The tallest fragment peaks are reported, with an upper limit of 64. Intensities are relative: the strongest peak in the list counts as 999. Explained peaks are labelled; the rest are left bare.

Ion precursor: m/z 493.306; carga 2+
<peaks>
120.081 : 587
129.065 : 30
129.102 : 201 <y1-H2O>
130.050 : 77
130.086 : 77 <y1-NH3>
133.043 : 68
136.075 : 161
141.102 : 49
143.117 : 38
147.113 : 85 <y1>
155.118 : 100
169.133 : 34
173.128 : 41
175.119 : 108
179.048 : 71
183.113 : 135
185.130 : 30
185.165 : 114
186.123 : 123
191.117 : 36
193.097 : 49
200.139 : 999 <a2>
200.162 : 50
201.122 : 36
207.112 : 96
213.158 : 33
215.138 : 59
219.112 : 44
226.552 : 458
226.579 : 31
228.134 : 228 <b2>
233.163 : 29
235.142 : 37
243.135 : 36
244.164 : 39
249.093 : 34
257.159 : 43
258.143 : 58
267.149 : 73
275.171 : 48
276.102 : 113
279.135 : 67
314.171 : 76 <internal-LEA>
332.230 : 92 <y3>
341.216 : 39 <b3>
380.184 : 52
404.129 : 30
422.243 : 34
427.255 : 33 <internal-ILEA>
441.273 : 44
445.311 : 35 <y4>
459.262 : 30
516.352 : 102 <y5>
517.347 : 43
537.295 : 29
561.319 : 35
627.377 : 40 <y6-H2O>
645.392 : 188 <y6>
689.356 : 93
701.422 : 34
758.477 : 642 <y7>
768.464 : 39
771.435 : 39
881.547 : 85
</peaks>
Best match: NILEALGKK
How sure: very high
Chemical formula: C44H80N12O13
Cleavages seen: 6 of 8
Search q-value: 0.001
Organism: Fervidobacterium changbaicum

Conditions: The sample is from Fervidobacterium changbaicum. Conditions of this sample: strain: CBS-1; genome: CP026721. Cleavage enzyme: trypsin. Spectra from Orbitrap Exploris 480.